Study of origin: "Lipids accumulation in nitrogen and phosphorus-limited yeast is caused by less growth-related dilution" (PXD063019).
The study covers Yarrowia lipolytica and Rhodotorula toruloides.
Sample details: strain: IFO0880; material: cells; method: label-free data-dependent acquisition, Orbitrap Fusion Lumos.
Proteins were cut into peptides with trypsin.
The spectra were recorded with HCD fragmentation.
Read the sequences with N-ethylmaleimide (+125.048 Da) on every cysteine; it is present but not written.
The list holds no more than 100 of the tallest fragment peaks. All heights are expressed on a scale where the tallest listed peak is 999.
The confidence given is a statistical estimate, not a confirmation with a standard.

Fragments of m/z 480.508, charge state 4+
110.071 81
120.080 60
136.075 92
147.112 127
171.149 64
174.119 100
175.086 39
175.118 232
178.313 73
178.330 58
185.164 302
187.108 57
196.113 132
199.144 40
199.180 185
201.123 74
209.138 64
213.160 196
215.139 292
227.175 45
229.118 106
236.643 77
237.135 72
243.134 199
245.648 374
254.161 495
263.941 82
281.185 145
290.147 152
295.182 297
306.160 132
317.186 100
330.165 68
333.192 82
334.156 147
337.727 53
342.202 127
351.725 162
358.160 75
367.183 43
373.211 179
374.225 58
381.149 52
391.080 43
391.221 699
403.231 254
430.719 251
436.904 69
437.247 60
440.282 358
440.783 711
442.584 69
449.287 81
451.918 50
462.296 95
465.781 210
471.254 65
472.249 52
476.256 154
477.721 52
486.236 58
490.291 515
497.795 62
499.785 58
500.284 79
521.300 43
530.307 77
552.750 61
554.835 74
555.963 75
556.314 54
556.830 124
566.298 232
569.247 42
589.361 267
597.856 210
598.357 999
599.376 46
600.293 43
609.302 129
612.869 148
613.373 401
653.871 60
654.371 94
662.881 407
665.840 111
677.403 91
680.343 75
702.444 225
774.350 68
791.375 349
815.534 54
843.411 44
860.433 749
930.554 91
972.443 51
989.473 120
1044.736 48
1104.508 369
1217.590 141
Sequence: RPHVVILDEPT[Dehydrated]NYLDR (prob. 85%)
Elemental formula: C86H135N25O25
Explained intensity: 57%
Bonds covered: 13 of 15
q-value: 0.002
Observed mass: 1918.003 Da
Order not fixed by the main ion series: R1-P2, P10-T11
Peaks accounted for:
110.071  immonium H
136.075  immonium Y
171.149  int. VV-CO
175.118  y1
185.164  int. VI-CO
187.108  b3-H2O 2+
196.113  b3 2+
199.144  int. VV
199.180  int. IL-CO
201.123  int. LD-CO
213.160  int. VI
227.175  int. IL
229.118  int. LD
236.643  b4-H2O 2+
237.135  b2-NH3
245.648  b4 2+
254.161  b2
290.147  y2
295.182  b5 2+
342.202  int. ILD
351.725  b6 2+
358.160  int. LDE
373.211  b3-H2O
391.221  b3
403.231  y3
430.719  y7 2+
449.287  int. HVVI
451.918  b12 3+
462.296  a4
465.781  b8 2+
476.256  p-NH3 4+
486.236  y8-H2O 2+
490.291  b4
521.300  b9-H2O 2+
530.307  b9 2+
552.750  y9 2+
555.963  y14 3+
566.298  y4
589.361  b5
600.293  y10-H2O 2+
609.302  y10 2+
665.840  y11 2+
680.343  y5
702.444  b6
815.534  b7
843.411  y7-NH3
860.433  y7
930.554  b8
972.443  y8-NH3
989.473  y8
1104.508  y9
1217.590  y10